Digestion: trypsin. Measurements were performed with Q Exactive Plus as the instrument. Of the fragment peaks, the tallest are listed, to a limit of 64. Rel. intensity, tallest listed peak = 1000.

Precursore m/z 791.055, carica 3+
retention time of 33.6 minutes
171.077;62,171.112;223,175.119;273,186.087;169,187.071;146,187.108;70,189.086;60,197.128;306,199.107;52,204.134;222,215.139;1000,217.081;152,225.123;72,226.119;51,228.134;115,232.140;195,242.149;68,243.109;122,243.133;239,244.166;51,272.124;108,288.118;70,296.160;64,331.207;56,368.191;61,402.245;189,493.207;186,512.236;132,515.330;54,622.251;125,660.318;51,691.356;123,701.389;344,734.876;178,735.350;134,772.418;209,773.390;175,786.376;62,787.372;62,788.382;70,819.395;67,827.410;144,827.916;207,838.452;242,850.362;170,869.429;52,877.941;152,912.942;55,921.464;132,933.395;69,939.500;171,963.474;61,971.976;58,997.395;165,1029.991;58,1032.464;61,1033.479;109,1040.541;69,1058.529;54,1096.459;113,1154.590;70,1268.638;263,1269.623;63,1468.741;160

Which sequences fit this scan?
* EIADTSTGQSLNNTTHGEIAVGR	very high

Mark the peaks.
[(171.08, "int TS-H2O"), (175.12, "y1"), (186.09, "int GQ"), (187.07, "int AD"), (189.09, "int TS"), (215.14, "a2"), (217.08, "int DT"), (225.12, "b2-H2O"), (228.13, "int LN"), (232.14, "y2"), (243.13, "b2"), (288.12, "int ADT"), (296.16, "b3-H2O"), (331.21, "y3"), (402.25, "y4"), (512.24, "b5-H2O"), (515.33, "y5"), (691.36, "y13++"), (701.39, "y7"), (734.88, "y14++"), (827.41, "y16++"), (827.92, "y16++ 13C"), (838.45, "y8"), (869.43, "y17-NH3++"), (877.94, "y17++"), (912.94, "y18-NH3++"), (921.46, "y18++"), (939.50, "y9"), (963.47, "y19-NH3++"), (971.98, "y19++"), (1040.54, "y10"), (1154.59, "y11"), (1268.64, "y12"), (1468.74, "y14")]
Looks chimeric with: GLAGGQVM[Oxidation]DLEC[Carbamidomethyl]EGK/2 at m/z 790.36, with b2 171.11, y2 204.13, b3 242.15, y4 493.21, y5 622.25, y7 850.36, y8 997.40, y9 1096.46